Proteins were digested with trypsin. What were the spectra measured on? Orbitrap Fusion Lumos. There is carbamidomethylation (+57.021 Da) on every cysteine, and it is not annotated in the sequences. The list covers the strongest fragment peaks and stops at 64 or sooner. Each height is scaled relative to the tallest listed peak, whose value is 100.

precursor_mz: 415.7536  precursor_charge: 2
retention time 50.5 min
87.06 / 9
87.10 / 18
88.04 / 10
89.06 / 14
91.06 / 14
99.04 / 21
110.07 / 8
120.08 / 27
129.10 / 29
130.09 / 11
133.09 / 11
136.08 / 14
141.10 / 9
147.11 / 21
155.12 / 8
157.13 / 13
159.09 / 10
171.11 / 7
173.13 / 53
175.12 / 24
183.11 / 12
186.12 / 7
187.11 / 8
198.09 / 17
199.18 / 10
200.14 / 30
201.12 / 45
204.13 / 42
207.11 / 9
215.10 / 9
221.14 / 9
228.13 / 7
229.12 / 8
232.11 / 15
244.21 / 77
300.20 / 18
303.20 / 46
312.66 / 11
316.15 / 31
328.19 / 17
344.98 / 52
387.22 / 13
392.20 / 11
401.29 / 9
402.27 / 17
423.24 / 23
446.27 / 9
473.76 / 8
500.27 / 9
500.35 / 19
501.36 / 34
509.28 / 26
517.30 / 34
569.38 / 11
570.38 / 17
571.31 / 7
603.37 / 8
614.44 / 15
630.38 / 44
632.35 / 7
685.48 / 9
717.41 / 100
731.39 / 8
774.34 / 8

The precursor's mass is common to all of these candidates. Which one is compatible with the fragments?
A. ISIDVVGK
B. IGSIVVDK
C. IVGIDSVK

A

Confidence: 0.99
What each peak is:
147.11 y1+
204.13 y2+
303.20 y3+
517.30 y5+
630.38 y6+
717.41 y7+
201.12 b2+
129.10 y1-H2O+
130.09 y1-NH3+
186.12 y2-H2O+
187.11 y2-NH3+
500.27 y5-NH3+
183.11 b2-H2O+
173.13 a2+
316.15 int(SID)
328.19 int(IDV)
88.04 imm(D)